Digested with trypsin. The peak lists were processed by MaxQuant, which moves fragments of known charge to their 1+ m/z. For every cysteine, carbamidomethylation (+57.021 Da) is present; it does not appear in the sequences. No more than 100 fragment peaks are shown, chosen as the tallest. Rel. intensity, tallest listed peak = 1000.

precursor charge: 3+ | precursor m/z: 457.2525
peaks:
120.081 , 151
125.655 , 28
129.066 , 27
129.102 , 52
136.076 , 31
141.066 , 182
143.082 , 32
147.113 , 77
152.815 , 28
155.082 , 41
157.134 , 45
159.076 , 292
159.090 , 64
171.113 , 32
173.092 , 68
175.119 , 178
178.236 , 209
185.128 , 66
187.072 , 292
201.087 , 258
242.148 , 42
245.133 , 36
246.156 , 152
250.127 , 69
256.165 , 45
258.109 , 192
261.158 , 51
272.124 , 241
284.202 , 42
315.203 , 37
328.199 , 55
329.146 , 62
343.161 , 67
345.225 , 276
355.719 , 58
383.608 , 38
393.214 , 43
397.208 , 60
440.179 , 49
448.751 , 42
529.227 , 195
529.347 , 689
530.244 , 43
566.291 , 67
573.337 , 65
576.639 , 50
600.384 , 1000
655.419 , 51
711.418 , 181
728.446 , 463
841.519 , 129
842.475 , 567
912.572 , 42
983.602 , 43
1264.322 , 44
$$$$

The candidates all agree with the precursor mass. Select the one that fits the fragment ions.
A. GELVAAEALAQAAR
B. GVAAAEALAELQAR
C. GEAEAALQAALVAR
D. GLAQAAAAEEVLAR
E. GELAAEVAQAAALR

Answer: C

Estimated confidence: high
Matched peaks:
| m/z | ion |
|---|---|
| 143.08 | AA internal |
| 157.13 | AL-CO internal |
| 159.08 | a_2 |
| 171.11 | VA internal |
| 173.09 | EA-CO internal |
| 175.12 | y_1 |
| 185.13 | AL internal |
| 187.07 | b_2 |
| 201.09 | EA internal |
| 242.15 | LQ internal |
| 246.16 | y_2 |
| 256.17 | AAL internal |
| 258.11 | b_3 |
| 272.12 | AEA internal |
| 328.20 | y_3-NH3 |
| 343.16 | AEAA internal |
| 345.23 | y_3 |
| 440.18 | b_5-H2O |
| 529.23 | b_6 |
| 529.35 | y_5 |
| 600.38 | y_6 |
| 711.42 | y_7-NH3 |
| 728.45 | y_7 |
| 841.52 | y_8 |
| 912.57 | y_9 |
| 983.60 | y_10 |